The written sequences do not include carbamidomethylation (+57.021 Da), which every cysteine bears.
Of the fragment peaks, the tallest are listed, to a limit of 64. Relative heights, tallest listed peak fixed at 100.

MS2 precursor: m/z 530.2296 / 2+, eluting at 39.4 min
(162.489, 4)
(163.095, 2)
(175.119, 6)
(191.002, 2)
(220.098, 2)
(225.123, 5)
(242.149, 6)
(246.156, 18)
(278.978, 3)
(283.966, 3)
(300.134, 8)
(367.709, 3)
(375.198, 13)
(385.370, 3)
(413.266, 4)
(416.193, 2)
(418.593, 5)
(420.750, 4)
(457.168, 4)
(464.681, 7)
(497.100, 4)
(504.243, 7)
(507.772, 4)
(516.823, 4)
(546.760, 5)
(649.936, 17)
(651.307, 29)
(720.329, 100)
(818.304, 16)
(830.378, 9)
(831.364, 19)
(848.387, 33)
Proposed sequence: IQS[Phospho]FEEAR
Reliability: 99%
Modifications: phosphorylation on S3 | Monoisotopic mass: 1058.4434 Da | Explained intensity: 69% | Backbone bonds with an ion: 6 of 7 | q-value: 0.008
What each peak is: y6-H3PO4 720.329, y7-H3PO4 848.387, y5 651.307, y2 246.156, y6 818.304, y3 375.198, y7-H2O++ 464.681, y4 504.243, b2 242.149, y1 175.119, b2-NH3 225.123

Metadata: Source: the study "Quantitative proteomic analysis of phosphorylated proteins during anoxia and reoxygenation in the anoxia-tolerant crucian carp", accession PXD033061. The sample comes from Carassius carassius. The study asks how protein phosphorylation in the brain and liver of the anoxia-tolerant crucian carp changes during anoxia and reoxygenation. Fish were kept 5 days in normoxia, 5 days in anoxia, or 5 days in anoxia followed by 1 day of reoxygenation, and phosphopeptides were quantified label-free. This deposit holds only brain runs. Recorded for this sample: material: brain; extract: phosphopeptides (TiO2 enrichment). Peptides were generated by digestion with trypsin. Measured on Q Exactive.